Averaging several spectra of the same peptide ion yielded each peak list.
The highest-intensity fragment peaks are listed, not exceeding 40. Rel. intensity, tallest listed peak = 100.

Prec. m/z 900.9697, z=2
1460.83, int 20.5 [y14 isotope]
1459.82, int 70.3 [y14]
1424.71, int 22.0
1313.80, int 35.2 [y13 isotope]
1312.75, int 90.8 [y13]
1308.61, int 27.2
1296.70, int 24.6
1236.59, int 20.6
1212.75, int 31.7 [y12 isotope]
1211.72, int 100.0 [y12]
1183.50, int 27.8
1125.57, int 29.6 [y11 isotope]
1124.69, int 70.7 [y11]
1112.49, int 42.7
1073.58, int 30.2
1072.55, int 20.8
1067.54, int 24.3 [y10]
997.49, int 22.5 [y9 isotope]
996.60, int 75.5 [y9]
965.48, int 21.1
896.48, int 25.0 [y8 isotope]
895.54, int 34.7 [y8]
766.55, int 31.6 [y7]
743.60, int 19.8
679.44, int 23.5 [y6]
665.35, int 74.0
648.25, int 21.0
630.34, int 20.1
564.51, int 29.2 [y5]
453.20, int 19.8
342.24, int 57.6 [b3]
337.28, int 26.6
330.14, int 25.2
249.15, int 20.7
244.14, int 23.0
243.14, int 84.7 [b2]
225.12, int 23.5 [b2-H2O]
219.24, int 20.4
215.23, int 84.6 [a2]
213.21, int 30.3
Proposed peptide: EIVFTSGATESDNL(+6)AIK, probability 99%
Mods: a heavy SILAC label on L14
Formula: C72[13C]6H127N19O29

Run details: Organism(s): Escherichia coli. Ions fragmented via HCD. Fragment tolerance: 0.5 m/z.